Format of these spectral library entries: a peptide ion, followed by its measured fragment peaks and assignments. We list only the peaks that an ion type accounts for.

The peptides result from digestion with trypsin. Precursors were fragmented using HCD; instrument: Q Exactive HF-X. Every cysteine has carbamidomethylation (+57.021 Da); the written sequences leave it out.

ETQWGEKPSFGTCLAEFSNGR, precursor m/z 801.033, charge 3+
175.118: 28% "y1"
203.102: 9% "a2"
213.086: 14% "b2-H2O"
232.139: 32% "y2"
341.143: 32% "b3-H2O"
359.155: 16% "b3"
373.149: 8% "internal-WGE"
433.213: 21% "y4"
527.224: 8% "b4-H2O"
580.282: 51% "y5"
691.313: 9% "y6-H2O"
692.306: 9% "y6-NH3"
709.323: 62% "y6"
780.361: 100% "y7"
893.446: 37% "y8"
928.925: 13% "y17++"
1021.962: 17% "y18++"
1053.468: 21% "y9"
1077.494: 13% "y19-NH3++"
1172.541: 8% "b10-H2O"
1341.562: 40% "y12-NH3"
1542.676: 20% "y14"
1543.679: 24% "y14 iso1"
Certainty: very high